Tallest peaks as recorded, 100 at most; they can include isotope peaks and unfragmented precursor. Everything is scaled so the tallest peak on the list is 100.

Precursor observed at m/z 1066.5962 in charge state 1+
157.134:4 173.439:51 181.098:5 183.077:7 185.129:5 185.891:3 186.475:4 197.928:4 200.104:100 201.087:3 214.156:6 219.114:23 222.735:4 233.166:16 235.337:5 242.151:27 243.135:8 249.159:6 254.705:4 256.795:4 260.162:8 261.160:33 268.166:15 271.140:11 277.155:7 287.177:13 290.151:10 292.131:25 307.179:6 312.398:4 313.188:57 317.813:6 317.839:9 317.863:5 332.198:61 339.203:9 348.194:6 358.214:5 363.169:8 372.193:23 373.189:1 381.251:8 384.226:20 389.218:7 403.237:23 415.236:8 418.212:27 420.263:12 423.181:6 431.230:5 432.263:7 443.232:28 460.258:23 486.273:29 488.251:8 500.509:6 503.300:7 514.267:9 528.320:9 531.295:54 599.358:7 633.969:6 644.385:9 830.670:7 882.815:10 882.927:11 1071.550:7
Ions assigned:
| m/z | ion |
|---|---|
| 260.16 | y2 |
| 200.10 | b2 |
| 313.19 | b3 |
| 460.26 | b4 |
| 531.30 | b5 |
| 644.39 | b6 |
| 242.15 | y2-H2O |
| 443.23 | b4-NH3 |
| 514.27 | b5-NH3 |
| 432.26 | a4 |
| 503.30 | a5 |
| 332.20 | internal IFA |
| 348.19 | internal AIY |
| 389.22 | internal QIF |
Best hit: AQIFAIYQL (prob. 0.99)
Precursor mass error: +2.9 ppm | Share of listed intensity explained: 42% | Backbone bonds with an ion: 6 of 8 | From protein: Lipopolysaccharide-responsive and beige-like anchor protein (LRBA, P50851) | Observed mass: 1065.589 Da

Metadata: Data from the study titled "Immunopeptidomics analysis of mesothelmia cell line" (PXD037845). The sample originates from Homo sapiens. Protease digestion: not performed. Mass spectrometer used: Orbitrap Fusion.